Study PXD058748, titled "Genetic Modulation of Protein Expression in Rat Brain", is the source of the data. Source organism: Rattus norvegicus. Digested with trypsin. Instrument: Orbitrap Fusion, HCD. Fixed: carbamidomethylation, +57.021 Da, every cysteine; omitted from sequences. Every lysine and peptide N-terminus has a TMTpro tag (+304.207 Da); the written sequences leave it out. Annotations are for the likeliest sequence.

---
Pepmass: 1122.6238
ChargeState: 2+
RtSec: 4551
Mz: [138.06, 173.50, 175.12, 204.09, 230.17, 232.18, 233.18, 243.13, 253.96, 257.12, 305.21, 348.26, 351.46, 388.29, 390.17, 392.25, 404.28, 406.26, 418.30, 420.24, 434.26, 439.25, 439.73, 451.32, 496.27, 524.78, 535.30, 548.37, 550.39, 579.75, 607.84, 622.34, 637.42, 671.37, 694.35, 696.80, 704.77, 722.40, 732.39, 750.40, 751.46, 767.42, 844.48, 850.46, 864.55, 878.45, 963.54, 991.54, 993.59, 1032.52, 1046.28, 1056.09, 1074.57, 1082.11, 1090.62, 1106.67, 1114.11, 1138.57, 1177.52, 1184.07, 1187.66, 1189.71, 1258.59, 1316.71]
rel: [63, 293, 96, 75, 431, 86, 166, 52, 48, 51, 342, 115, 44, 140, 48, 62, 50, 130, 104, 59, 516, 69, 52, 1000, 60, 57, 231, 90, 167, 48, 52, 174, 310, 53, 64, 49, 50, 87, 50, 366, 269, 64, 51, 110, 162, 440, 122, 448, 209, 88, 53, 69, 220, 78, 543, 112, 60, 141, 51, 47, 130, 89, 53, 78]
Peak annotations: y1 +K = 451.32, y2 +V = 550.39, y3 +S = 637.42, y4 +N = 751.46, y5 +L = 864.55, y6 +E = 993.59, y7 +I = 1106.67, b1 +E = 434.26, b2 +T = 535.30, b3 +S = 622.34, b4 +Q = 750.40, b5 +Q = 878.45, b6 +L = 991.54, b7 +M(+15.99) = 1138.57, y8-CH4SO = 1189.71, b4-H2O = 732.39, b7-CH4SO = 1074.57, b8-CH4SO = 1187.66, a1 = 406.26, a4 = 722.40, a5 = 850.46, a6 = 963.54, precursor-CH4SO^2 = 1090.62, precursor-NH3^2 = 1114.11, internal-IE = 243.13, internal-QQ = 257.12, internal-M(+15.99)IE = 390.17, whole tag = 305.21
Rank 1: ETSQQLM(+15.99)IELNSVK
Confidence in the match: 0.99
Mods: oxidation on M7
Chemical formula: C84[13C]14H168N20[15N]4O32S
Calculated mass: 2243.2328 Da
Mass error: +0.1 ppm
Intensity explained: 68%
Cleavages seen: 13 of 13
Source protein: Early endosome antigen 1 (Eea1, A0A8I6AIN6)
Location: 1071-1084
Protein's organism: Rattus norvegicus
Precursor neutral mass: 2243.233 Da